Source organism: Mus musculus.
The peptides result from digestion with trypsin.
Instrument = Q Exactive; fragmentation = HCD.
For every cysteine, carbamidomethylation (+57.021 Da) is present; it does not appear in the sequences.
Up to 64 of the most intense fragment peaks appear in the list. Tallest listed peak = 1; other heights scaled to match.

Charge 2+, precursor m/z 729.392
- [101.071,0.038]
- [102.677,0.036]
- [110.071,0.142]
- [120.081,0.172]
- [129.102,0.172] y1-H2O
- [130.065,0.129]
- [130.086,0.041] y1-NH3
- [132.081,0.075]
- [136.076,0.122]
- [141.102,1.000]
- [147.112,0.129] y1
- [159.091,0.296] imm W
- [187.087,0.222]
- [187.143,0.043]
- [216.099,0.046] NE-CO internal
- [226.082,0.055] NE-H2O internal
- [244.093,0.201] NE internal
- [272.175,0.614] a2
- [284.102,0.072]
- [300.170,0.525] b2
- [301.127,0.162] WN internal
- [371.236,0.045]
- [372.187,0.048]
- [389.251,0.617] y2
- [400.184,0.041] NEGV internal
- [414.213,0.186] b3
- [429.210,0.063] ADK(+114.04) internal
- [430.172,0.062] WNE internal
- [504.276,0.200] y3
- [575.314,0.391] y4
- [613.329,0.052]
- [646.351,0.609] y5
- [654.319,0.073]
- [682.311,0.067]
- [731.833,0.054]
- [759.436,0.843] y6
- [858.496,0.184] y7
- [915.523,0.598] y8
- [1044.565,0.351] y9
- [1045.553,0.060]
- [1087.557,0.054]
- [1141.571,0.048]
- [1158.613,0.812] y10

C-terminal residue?
Lysine, K.

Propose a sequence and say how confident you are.
LWNEGVLAADK(+114.04)K (prob. 99%)

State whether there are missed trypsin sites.
No missed cleavages.

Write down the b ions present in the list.
b2 and b3.